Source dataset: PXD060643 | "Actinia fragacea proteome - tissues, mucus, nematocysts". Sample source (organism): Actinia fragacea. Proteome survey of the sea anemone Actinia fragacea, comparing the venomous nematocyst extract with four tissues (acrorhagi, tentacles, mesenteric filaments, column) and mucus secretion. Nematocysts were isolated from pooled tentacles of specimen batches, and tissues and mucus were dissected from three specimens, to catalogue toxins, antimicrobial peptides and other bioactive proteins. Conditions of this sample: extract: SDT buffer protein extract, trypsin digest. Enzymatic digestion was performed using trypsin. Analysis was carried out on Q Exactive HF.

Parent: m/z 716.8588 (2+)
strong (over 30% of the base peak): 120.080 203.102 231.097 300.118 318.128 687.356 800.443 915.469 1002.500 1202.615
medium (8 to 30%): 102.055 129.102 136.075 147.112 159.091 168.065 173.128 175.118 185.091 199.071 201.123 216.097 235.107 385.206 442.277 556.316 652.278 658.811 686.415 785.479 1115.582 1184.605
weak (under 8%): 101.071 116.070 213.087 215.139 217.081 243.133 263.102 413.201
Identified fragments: 175.118 = y1+, 442.277 = y4+, 556.316 = y5+, 687.356 = y6+, 800.443 = y7+, 915.469 = y8+, 1002.500 = y9+, 1115.582 = y10+, 1202.615 = y11+, 231.097 = b2+, 318.128 = b3+, 1184.605 = y11-H2O+, 213.087 = b2-H2O+, 300.118 = b3-H2O+, 413.201 = b4-H2O+, 203.102 = a2+, 173.128 = internal SL-CO, 199.071 = internal ES-H2O, 201.123 = internal SL, 217.081 = internal ES, 102.055 = imm(E)
Peptide: TESLSDLMNGPIR
Reliability: 99%
Modifications: none | Formula: C59H101N17O22S | Calculated mass: 1431.7028 Da | Precursor error: +0.2 ppm | Matched intensity: 73% | From protein: Retinoid-inducible serine carboxypeptidase (LOC116295736, A0A6P8I3Y2) | Position in protein: 301-313 | Peptide ends: one end was not made by the enzyme | Order taken from the database: T1-E2, G10-I12